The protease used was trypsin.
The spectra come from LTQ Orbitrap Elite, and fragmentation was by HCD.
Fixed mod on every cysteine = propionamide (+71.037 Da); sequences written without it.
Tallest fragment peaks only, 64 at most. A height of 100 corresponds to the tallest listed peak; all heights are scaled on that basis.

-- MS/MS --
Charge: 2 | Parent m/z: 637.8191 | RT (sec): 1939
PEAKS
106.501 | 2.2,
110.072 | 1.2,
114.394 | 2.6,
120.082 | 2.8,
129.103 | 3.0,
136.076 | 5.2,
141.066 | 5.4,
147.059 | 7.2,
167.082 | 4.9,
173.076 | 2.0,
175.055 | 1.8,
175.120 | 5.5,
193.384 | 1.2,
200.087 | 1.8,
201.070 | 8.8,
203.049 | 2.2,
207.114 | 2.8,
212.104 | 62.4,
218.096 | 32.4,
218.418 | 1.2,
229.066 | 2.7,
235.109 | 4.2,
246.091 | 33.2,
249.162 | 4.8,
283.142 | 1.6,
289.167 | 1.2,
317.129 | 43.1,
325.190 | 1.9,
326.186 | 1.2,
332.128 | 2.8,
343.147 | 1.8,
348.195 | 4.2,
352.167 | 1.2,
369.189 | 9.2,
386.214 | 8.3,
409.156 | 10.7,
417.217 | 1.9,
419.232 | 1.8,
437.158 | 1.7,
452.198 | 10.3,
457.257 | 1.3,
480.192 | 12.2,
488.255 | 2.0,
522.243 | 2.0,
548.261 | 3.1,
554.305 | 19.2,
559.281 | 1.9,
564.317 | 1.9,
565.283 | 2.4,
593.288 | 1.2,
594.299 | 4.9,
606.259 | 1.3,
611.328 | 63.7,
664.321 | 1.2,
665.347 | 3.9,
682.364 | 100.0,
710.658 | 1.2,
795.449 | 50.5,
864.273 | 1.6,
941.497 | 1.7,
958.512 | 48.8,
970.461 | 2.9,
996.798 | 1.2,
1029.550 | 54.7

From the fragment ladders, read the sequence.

Taking the precursor at m/z 637.8191 with its charge of 2+, we get a neutral mass of 1273.624 Da.

y ions read from the C-terminal end; the starting point is water plus a proton (19.018):
y1 175.120: +156.102 = R
y3 386.214: +211.094 = tentatively N + P, order unknown
y4 457.257: +71.043 = A
y5 554.305: +97.048 = P
y6 611.328: +57.023 = G
y7 682.364: +71.036 = A
y8 795.449: +113.085 = L/I
y9 958.512: +163.063 = Y
y10 1029.550: +71.038 = A
Gap from the last y ion to MH+: 245.08 = tentatively A + C(+71.04), or M + N, order unknown

Stepping through the b ions from the N-terminus, beginning from a proton (1.007):
b2 246.091: +245.084 = tentatively A + C(+71.04), or M + N, order unknown
b3 317.129: +71.038 = A
b4 480.192: +163.063 = Y
b6 664.321: +184.129 = tentatively A + L/I, order unknown

What the steps support is [245.084]AYLAGPA[211.094]R; they leave the rest open. L = Leu or Ile.

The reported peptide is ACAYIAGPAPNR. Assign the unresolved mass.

The gap of 245.084 is AC[Propionamide], calculated 245.083.
The gap of 211.094 is PN, calculated 211.096.
Whole peptide: calculated 1273.624 Da, measured 1273.624.

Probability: 99%
Explained peaks: imm Y 136.076 | y1 175.120 | int(AY-CO) 207.114 | int(PN) 212.104 | a2 218.096 | int(AY) 235.109 | b2 246.091 | int(APN) 283.142 | b3 317.129 | int(AYI) 348.195 | y3-NH3 369.189 | y3 386.214 | int(CAY) 409.156 | int(AYIA) 419.232 | a4 452.198 | y4 457.257 | b4 480.192 | int(CAYI) 522.243 | y5 554.305 | y6-NH3 594.299 | y6 611.328 | b6 664.321 | y7 682.364 | y8 795.449 | y9 958.512 | y10 1029.550